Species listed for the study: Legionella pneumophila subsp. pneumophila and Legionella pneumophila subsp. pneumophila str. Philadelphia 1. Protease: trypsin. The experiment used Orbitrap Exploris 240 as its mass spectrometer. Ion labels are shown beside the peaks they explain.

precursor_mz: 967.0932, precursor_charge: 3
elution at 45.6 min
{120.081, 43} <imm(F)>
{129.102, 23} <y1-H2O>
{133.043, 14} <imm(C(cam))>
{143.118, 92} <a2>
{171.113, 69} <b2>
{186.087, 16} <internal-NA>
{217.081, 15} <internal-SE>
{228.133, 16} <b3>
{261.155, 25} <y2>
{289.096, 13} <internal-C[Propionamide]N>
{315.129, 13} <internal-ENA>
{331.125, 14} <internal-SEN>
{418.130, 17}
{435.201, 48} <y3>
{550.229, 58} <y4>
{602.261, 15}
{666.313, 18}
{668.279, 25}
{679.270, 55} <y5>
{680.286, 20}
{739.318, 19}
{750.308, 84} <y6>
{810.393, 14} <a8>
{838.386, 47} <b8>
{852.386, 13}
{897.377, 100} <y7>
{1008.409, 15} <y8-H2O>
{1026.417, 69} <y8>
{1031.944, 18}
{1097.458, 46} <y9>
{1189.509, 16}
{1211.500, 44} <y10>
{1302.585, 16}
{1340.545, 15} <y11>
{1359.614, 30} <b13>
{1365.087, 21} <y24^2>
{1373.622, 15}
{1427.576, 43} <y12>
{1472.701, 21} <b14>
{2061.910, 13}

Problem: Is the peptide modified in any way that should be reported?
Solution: Yes, modified as follows: carbamidomethylation on C4 and propionamide on C24.

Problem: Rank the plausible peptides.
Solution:
1) VAGC[Carbamidomethyl]EAIHPGYGFLSENAEFAEDC[Propionamide]NK 90%

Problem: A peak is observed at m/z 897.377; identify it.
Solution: The peak at m/z 897.377 belongs to y7, i.e. the last 7 residues (FAEDCNK), charge 1+.

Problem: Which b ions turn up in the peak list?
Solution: b2, b3, b8, b13 and b14.